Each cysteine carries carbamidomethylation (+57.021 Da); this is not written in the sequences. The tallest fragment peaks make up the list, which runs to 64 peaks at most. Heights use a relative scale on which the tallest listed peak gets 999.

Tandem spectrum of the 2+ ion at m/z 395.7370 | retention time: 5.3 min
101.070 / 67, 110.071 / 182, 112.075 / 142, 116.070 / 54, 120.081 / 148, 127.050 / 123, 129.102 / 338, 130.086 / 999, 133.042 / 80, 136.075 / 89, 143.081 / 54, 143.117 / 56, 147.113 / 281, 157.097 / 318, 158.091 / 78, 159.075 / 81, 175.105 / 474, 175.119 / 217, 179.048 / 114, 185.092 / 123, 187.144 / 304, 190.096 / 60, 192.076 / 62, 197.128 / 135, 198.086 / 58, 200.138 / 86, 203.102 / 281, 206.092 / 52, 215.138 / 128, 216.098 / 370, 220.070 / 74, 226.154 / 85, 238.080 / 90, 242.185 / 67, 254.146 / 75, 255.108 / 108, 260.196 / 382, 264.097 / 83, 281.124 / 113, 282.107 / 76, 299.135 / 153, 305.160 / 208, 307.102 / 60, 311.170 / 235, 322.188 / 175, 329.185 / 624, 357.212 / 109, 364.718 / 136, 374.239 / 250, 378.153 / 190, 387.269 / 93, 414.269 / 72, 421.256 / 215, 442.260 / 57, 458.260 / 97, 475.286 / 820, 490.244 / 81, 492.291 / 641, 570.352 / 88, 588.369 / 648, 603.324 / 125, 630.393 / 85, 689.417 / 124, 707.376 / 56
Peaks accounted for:
m/z 147.113: y1 +K
m/z 260.196: y2 +L
m/z 374.239: y3 +N
m/z 475.286: y4 +T
m/z 588.369: y5 +I
m/z 689.417: y6 +T
m/z 203.102: b2 +TT
m/z 129.102: y1-H2O
m/z 130.086: y1-NH3
m/z 242.185: y2-H2O
m/z 357.212: y3-NH3
m/z 458.260: y4-NH3
m/z 185.092: b2-H2O
m/z 175.105: a2
Sequence: TTITNLK 99%
Formula: C34H63N9O12
Calculated mass: 789.4596 Da

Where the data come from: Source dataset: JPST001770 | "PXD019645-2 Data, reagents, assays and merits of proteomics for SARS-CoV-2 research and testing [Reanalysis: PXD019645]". The digestion used trypsin. The experiment used Orbitrap Fusion Lumos as its mass spectrometer.